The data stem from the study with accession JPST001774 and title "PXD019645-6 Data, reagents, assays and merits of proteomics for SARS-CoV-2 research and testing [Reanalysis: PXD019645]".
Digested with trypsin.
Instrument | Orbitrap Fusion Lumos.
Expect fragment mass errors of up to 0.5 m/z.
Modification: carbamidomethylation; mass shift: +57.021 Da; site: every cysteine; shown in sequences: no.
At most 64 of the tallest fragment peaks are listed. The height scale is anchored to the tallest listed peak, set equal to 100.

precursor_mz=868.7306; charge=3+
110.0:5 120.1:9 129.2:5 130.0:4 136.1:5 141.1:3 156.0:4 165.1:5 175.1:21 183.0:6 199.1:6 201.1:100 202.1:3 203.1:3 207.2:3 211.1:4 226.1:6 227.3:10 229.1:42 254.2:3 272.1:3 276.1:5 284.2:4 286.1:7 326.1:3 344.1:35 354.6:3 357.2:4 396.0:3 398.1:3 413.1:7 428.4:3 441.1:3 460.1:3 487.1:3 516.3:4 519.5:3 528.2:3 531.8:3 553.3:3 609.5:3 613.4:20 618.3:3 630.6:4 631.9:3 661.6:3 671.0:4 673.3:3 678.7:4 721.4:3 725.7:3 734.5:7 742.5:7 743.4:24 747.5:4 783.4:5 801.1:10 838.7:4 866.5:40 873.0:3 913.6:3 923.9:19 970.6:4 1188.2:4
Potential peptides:
1. DIDLDSVDMDETEREVEYFKR | 99%
Monoisotopic mass: 2603.1697 Da | Explained intensity: 63% | Bonds covered: 10 of 20 | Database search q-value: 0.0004 | Measured neutral mass: 2603.170 Da | Order not shown by the fragments: D1-I2, L4-V7, E11-R14, E15-V16, Y18-K20
Ion assignments: 120.1 imm F | 136.1 imm Y | 175.1 y1 | 201.1 a2 | 211.1 b2-H2O | 229.1 b2 | 326.1 b3-H2O | 344.1 b3 | 613.4 y4 | 742.5 y5 | 743.4 y11 2+ | 801.1 y12 2+ | 866.5 y13 2+ | 923.9 y14 2+ | 970.6 y7